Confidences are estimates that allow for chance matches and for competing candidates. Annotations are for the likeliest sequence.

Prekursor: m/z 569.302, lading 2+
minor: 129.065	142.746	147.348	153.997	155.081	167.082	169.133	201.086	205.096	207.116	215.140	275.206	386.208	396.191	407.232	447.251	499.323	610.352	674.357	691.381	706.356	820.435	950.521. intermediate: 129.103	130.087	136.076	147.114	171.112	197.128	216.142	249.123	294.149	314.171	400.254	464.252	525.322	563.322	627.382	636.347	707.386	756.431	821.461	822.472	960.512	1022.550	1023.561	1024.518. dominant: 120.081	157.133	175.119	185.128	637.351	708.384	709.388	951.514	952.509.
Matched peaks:
147.114  y1 +K
294.149  y2 +M(ox)
407.232  y3 +L
464.252  y4 +G
563.322  y5 +V
691.381  y6 +Q
820.435  y7 +E
1024.518  y9 +GF
171.112  b2 +LG
674.357  b6
129.103  y1-H2O
130.087  y1-NH3
400.254  y4-CH4SO
499.323  y5-CH4SO
627.382  y6-CH4SO
756.431  y7-CH4SO
960.512  y9-CH4SO
120.081  imm. F
Assignment: LGFEQVGLM(ox)K
Assignment confidence: 0.99
Mods: oxidation on M9 | Molecular formula: C51H84N12O15S | Calculated monoisotopic mass: 1136.5900 Da | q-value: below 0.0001 | Source protein: Acetyltransferase, GNAT family (Rmet_5068, Q1LD46) | Taxon: Cupriavidus metallidurans | Neutral mass: 1136.589 Da | Residues the ladder does not order: none

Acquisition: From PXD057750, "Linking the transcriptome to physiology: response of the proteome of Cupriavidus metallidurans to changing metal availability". Origin (species): Cupriavidus metallidurans CH34. Sample conditions: medium: Tris-buffered mineral salt medium with sodium gluconate. Proteins were cut into peptides with trypsin. Spectra were acquired by HCD fragmentation; the instrument was Orbitrap Exploris 480.